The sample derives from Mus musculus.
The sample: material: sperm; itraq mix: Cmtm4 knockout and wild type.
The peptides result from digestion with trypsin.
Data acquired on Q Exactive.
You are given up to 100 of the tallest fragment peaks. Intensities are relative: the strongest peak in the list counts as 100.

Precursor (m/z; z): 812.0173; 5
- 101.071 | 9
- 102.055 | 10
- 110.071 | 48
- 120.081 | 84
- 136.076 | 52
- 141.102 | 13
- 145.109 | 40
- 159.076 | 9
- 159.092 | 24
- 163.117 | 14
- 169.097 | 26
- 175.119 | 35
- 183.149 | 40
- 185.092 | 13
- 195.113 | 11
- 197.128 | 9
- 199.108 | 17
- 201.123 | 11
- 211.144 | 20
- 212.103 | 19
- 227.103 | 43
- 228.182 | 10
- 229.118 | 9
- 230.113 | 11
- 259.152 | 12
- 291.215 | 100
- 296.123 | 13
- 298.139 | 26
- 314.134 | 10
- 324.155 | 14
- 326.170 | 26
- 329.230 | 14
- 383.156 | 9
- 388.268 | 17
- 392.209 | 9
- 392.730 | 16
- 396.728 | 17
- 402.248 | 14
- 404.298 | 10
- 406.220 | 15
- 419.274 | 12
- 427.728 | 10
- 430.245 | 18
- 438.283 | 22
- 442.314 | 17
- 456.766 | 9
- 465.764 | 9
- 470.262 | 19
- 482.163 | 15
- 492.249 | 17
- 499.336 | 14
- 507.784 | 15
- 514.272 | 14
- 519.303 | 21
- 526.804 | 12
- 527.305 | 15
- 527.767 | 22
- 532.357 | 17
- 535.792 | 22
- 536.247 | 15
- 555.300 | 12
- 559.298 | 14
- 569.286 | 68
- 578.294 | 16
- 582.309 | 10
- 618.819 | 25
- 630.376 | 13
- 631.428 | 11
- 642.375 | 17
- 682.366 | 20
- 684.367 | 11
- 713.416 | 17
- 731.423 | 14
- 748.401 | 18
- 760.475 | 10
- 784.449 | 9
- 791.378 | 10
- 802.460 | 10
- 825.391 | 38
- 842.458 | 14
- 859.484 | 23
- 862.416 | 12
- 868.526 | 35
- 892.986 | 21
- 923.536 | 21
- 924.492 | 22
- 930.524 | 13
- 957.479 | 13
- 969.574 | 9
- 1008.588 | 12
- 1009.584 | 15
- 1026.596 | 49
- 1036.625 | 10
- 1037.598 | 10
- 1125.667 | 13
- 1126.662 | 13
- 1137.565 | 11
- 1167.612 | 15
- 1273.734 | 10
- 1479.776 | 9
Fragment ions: 291.22: y1 +K(+144.10), 438.28: y2 +F, 642.38: y4 +GF, 842.46: y6 +AE, 957.48: y7 +D, 1167.61: y9 +PL, 1137.57: y20²⁺, 555.30: b4, 392.21: b6²⁺ +VE, 427.73: b7²⁺ +A, 492.25: b8²⁺ +E, 527.77: b9²⁺ +A, 578.29: b10²⁺ +T, 684.37: b12²⁺ +VL, 569.29: b10-H2O²⁺, 618.82: b11-H2O²⁺, 527.31: a4, 298.14: int. PAE, 326.17: int. PEV, 101.07: imm. Q, 102.06: imm. E, 110.07: imm. H, 120.08: imm. F, 145.11: whole tag
Peptide call: (+144.10)-SSVHVEAEATVLLSNTALDGQPEVPAEPLDAEGFFK(+144.10)
ID confidence: very likely
Theoretical neutral mass: 4055.0619 Da
Share of listed intensity explained: 34%
Cleavages seen: 14 of 35
From protein: Calcium-binding tyrosine phosphorylation-regulated protein (Cabyr, Q9D424)
Protein positions: 356-391
Precursor neutral mass: 4055.050 Da
Order not fixed by the main ion series: S1-H4, V5-E6, V11-L12, L13-T16, A17-E27, P28-L29, A31-E32, G33-F34